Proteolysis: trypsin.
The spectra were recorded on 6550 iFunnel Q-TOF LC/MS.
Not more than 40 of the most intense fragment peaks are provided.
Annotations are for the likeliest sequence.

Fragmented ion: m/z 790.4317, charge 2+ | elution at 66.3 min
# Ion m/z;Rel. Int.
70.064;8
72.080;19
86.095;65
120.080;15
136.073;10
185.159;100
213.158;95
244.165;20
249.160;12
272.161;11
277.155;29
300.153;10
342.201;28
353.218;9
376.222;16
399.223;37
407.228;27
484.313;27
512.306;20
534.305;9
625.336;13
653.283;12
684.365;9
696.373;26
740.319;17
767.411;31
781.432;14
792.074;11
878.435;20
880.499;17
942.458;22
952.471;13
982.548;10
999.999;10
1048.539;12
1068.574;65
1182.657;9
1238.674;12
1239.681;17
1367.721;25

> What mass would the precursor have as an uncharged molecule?
1578.849 Da, calculated as (m/z − 1.00728) × 2.

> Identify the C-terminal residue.
Lysine, i.e. K.

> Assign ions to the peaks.
y2 (244.17), y3 (407.23), y5 (625.34), y6 (696.37), y7 (767.41), y8 (880.50), y10 (1068.57), y12 (1238.67), y13 (1367.72), y13 2+ (684.37), b2 (213.16), b3 (342.20), b4 (399.22), b5 (512.31), a5 (484.31), precursor-H2O 2+ (781.43), internal-EGI (300.15), imm. P (70.06), imm. V (72.08), imm. L/I (86.10), imm. F (120.08), imm. Y (136.07), y12 isotope (1239.68)

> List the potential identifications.
LVEGISTLAAAFYPK
ID confidence: high, 99%

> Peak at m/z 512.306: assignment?
The peak at m/z 512.306 is assigned to b5, which represents the first 5 residues (LVEGI), charge 1+.